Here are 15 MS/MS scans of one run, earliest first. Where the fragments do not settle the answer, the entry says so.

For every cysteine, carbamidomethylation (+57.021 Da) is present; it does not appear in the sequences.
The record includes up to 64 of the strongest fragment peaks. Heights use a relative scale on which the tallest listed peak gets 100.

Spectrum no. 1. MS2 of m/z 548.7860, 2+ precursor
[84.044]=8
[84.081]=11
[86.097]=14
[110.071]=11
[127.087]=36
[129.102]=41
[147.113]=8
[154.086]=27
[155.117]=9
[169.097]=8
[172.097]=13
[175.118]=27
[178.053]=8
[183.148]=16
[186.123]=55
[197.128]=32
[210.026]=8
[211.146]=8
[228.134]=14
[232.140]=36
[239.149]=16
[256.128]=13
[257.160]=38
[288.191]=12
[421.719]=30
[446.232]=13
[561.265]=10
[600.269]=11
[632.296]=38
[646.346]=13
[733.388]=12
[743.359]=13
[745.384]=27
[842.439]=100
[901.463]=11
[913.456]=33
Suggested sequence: not identified

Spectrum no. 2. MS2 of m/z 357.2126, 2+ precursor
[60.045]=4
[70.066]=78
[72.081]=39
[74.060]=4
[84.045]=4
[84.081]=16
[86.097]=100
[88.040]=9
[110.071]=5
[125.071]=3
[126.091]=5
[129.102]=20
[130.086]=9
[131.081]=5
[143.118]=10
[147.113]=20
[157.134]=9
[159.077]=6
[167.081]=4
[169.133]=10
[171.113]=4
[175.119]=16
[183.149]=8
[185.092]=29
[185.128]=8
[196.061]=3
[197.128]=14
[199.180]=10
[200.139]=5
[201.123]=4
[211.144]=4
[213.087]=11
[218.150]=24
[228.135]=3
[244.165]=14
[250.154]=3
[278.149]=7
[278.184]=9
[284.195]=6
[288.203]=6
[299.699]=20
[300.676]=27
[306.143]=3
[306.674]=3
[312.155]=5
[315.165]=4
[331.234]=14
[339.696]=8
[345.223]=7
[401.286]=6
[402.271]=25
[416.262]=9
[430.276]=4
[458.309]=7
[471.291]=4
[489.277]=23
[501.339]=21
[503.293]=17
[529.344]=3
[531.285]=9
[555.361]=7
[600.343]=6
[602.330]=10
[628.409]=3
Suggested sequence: DPVALAK
Match confidence: 95%
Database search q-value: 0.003
From protein: Ribulose-phosphate 3-epimerase (rpe, A0A9R0NVH4)
Location: 96-102
Interpreted peaks:
m/z 70.066: immonium P
m/z 72.081: immonium V
m/z 84.081: immonium K-NH3
m/z 86.097: immonium L/I
m/z 88.040: a1
m/z 129.102: y1-H2O
m/z 130.086: y1-NH3
m/z 143.118: internal-VA-CO
m/z 147.113: y1
m/z 157.134: internal-AL-CO
m/z 169.133: internal-PV-CO
m/z 171.113: internal-VA
m/z 185.092: a2
m/z 185.128: internal-AL
m/z 197.128: internal-PV
m/z 200.139: y2-H2O
m/z 201.123: y2-NH3
m/z 213.087: b2
m/z 218.150: y2
m/z 284.195: internal-VAL
m/z 299.699: y6++
m/z 312.155: b3
m/z 331.234: y3
m/z 402.271: y4
m/z 501.339: y5

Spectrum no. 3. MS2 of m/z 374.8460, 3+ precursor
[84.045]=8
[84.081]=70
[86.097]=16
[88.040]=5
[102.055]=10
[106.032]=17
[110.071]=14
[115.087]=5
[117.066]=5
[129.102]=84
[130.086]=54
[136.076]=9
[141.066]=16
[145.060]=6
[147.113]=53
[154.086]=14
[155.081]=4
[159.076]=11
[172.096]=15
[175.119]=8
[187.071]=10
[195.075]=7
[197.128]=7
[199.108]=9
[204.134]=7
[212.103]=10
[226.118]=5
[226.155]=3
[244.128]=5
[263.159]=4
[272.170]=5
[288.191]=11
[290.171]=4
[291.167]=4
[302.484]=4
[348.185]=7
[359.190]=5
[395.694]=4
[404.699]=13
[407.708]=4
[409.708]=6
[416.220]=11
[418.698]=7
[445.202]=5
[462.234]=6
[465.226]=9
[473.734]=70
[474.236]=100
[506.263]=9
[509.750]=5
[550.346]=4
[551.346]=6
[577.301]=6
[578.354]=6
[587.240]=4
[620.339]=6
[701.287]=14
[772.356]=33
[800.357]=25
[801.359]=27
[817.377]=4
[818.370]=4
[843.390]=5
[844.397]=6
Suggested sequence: no confident match

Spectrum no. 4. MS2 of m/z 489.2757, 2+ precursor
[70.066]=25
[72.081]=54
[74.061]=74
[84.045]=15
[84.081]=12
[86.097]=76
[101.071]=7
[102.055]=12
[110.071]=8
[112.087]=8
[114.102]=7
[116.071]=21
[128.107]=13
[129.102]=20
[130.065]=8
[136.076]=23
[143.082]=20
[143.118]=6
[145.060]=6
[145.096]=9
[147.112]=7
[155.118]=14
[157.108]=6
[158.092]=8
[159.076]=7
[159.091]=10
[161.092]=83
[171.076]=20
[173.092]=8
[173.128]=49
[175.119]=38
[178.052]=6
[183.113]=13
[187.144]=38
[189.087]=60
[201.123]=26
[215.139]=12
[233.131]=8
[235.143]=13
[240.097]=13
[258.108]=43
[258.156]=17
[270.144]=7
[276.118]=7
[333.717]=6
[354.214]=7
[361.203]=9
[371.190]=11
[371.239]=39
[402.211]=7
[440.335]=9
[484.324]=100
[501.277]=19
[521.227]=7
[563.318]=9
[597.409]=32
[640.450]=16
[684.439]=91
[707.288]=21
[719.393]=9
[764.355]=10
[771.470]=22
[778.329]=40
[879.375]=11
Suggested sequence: unknown

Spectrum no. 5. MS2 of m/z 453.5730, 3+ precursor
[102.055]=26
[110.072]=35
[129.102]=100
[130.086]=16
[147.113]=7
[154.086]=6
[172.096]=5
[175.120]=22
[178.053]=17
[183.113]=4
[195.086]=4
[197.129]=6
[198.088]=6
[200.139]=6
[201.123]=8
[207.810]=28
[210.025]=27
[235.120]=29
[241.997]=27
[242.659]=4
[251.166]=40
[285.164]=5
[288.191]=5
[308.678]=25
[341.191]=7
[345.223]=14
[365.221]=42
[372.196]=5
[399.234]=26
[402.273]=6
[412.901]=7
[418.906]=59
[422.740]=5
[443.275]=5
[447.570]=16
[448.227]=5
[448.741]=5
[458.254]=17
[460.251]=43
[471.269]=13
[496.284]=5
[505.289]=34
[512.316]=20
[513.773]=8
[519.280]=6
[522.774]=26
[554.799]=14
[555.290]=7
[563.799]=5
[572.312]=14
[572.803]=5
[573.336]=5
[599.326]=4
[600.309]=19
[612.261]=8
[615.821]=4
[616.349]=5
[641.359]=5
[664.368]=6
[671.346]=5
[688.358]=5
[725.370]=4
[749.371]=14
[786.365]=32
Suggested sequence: unidentified

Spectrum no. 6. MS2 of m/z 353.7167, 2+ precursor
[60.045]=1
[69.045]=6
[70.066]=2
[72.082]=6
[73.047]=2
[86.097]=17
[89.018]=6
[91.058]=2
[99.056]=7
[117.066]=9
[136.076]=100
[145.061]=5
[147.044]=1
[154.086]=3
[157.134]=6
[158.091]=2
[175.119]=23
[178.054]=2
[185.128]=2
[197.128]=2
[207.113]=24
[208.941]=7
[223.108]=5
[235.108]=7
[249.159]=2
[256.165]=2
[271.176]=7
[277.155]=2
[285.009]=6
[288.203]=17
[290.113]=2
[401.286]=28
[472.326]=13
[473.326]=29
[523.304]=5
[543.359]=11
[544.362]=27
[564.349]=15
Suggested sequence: no reliable match

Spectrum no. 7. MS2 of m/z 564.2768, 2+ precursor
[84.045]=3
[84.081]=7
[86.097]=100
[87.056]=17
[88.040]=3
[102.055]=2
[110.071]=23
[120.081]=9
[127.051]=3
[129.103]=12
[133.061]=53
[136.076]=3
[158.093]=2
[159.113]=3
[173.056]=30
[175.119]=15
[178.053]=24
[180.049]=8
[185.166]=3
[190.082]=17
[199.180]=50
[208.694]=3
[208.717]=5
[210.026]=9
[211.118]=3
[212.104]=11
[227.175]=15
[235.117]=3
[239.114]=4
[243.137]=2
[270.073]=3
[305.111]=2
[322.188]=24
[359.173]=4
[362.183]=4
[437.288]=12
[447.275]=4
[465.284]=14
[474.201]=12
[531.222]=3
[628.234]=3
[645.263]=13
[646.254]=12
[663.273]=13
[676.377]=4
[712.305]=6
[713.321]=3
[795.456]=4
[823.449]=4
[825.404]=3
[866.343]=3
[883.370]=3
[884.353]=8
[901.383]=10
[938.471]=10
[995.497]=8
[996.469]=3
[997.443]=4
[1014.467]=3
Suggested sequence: none found

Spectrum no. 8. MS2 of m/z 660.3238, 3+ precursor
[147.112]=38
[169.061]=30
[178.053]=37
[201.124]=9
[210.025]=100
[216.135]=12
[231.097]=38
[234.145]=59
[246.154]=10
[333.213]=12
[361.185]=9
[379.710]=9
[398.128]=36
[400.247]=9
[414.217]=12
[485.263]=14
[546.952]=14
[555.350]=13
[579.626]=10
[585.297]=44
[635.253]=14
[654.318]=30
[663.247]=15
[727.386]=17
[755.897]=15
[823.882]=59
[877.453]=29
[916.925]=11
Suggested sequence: unknown

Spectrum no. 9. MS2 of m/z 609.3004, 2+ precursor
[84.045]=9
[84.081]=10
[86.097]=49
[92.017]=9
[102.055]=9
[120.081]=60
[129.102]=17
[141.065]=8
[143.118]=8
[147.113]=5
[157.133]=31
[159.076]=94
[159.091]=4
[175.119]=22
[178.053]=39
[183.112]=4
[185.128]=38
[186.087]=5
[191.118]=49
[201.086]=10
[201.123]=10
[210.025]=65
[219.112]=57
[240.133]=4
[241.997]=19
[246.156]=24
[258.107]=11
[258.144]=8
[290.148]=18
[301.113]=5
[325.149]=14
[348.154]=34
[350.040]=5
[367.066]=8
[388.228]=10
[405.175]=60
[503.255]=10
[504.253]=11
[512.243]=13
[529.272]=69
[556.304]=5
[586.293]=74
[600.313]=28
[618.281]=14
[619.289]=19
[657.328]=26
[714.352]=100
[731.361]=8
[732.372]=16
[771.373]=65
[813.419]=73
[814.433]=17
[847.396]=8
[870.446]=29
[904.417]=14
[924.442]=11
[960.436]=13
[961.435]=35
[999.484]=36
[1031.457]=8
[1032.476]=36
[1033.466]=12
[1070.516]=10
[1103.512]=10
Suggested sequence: none found

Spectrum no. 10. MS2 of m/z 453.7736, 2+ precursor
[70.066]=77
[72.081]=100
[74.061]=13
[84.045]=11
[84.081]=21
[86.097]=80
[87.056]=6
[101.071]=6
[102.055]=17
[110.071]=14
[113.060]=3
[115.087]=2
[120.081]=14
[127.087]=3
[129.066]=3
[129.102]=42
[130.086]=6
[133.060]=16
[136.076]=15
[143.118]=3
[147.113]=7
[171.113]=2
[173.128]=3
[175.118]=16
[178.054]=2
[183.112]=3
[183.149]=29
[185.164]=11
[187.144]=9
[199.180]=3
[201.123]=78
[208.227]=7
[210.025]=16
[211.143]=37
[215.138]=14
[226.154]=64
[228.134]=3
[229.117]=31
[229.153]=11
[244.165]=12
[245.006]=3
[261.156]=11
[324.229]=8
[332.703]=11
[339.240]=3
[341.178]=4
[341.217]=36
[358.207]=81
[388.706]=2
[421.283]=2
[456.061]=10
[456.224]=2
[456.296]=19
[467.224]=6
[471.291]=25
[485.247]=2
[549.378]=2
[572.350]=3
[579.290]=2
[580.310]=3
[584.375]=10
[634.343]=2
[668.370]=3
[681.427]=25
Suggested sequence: no reliable match

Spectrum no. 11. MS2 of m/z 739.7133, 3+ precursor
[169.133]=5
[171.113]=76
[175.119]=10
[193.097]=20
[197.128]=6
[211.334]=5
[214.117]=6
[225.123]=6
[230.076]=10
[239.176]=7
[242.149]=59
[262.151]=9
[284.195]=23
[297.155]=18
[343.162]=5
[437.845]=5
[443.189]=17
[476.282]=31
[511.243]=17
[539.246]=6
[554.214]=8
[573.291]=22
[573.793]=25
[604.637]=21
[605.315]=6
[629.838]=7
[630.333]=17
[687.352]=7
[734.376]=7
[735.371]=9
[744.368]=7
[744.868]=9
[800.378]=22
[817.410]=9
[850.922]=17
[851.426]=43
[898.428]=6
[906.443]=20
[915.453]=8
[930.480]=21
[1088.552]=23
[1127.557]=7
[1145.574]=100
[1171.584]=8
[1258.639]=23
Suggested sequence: unidentified

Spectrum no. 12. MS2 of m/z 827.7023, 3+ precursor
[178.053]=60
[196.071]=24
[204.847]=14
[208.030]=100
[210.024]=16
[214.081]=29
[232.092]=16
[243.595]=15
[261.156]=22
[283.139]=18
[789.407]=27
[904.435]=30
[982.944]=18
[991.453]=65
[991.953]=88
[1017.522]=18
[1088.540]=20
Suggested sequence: none found

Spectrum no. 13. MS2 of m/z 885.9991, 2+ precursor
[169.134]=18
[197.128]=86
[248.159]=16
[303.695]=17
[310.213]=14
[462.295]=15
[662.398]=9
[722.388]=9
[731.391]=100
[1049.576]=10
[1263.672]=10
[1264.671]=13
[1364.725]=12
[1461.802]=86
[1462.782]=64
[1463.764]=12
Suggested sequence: no peptide assigned

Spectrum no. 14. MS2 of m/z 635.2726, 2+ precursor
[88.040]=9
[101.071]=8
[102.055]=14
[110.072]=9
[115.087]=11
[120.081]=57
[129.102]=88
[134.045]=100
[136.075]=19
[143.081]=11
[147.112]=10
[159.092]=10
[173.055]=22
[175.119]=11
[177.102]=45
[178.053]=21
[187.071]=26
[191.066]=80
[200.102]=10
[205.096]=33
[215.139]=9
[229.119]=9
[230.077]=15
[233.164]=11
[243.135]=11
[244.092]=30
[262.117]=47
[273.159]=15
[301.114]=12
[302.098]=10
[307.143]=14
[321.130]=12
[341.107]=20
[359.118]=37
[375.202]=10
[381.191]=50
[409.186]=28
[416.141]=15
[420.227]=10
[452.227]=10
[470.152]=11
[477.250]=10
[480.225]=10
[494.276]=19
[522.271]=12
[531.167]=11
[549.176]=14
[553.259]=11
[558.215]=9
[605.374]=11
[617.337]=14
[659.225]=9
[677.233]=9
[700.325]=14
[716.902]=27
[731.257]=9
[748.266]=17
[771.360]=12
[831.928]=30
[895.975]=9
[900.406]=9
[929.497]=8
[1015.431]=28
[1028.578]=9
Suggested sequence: no peptide assigned

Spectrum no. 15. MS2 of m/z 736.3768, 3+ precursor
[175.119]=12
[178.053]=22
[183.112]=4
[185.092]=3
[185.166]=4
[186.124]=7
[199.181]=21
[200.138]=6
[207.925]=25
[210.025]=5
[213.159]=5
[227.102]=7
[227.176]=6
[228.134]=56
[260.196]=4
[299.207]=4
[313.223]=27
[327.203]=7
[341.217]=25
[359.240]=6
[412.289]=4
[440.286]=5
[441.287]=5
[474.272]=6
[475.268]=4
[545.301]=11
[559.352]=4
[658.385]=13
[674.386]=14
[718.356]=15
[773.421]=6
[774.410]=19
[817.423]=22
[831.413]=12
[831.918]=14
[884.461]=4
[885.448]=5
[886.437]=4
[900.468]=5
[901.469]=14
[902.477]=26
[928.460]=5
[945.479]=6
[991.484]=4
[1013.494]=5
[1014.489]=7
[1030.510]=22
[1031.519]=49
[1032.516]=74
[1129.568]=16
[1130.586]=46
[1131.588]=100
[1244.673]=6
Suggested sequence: KILGFDPEQSFQVEDDVLK
Match confidence: 90%
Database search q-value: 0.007
From protein: Transketolase (RAM_14275, A0A9R0NVE1)
Location: 300-318
Interpreted peaks:
m/z 260.196: y2
m/z 412.289: b4
m/z 559.352: b5
m/z 674.386: b6
m/z 718.356: y6
m/z 817.423: y7
m/z 900.468: b8
m/z 928.460: y8-NH3
m/z 945.479: y8
Another precursor seems to contribute: GGLIVEQDLADALR/2 at m/z 735.40, with y1 175.119, b3 228.134, b4 341.217, y3 359.240, b5 440.286, y5 545.301, y6 658.385, y8 901.469, y9 1030.510, y10 1129.568

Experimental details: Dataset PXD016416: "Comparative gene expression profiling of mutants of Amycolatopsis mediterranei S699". The sample derives from Amycolatopsis mediterranei S699. Recorded for this sample: material: cells. Protein cleavage by trypsin. Measurements were performed with Q Exactive as the instrument.